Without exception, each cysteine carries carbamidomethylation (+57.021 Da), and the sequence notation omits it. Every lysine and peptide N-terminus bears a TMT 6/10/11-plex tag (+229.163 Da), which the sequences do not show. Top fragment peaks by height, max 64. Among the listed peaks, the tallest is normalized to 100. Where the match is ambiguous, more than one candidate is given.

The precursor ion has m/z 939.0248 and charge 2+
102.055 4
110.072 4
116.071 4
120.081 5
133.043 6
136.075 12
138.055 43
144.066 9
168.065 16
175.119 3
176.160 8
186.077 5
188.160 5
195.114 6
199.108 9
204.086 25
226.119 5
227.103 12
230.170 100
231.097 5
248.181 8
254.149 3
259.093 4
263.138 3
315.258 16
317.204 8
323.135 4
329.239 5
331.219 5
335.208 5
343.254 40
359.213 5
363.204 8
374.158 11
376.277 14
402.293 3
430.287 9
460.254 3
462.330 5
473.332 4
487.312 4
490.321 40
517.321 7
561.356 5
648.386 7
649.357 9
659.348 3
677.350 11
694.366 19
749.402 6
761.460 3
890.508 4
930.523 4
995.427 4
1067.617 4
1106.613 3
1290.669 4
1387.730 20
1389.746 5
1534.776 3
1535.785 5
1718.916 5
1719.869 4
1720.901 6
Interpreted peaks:
230.17	whole tag
343.25	b1
490.32	b2
1387.73	b11
694.37	y11++
315.26	a1
376.28	y1
648.39	y4
120.08	Imm-F
462.33	a2
1535.79	y12 M+1
561.36	y3
890.51	y6
1290.67	y10
102.06	Imm-E
1534.78	y12
Suggested sequence: LFPPSSEELSANK, probability 0.99
PTMs: only the fixed ones
Chemical formula: C79[13C]8H139N17[15N]2O26
Calculated monoisotopic mass: 1876.0348 Da
Precursor error: +0.1 ppm
Intensity explained: 46%
Observed mass: 1876.035 Da
Peptide ends: one end was not made by the enzyme
Residues whose order the peaks leave open: P4-E7, E8-L9

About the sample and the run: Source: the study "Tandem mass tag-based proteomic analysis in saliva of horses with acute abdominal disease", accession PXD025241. Species: Equus caballus. Enzyme: trypsin. Instrument used: Q Exactive Plus.